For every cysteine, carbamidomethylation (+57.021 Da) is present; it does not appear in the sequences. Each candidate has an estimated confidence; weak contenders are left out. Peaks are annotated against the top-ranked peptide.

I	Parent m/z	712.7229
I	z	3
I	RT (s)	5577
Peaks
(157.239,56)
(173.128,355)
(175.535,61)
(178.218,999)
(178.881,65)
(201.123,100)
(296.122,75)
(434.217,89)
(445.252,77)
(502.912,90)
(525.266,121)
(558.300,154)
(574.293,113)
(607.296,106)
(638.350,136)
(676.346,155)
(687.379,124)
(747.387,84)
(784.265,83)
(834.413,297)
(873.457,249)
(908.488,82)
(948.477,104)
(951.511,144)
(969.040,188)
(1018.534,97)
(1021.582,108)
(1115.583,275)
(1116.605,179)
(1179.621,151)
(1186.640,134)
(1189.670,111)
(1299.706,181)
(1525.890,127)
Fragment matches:
y3 434.217
y10++ 558.300
y5 676.346
y6 747.387
y7 834.413
b6 908.488
y9 1018.534
b7 1021.582
y10 1115.583
b9 1189.670
Top hit: LLK[GG]FYELPALSAEIVCR
Conf.: high, 99%
PTMs: a diglycine remnant of ubiquitin on K3; Calculated monoisotopic mass: 2135.1449 Da; Share of listed intensity explained: 27%; Stretches of unproven order: L1-E6, E13-I14, V15-R17

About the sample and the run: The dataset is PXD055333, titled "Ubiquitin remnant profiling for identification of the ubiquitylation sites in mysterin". The material is from Homo sapiens. Recorded for this sample: strain: HEK293T; material: cells; genotype: mysterin RZ finger mutant (H4509A) overexpression; extract: K-ε-GG ubiquitin remnant peptide enrichment. enzyme=trypsin. Measured on Orbitrap Fusion Lumos (HCD).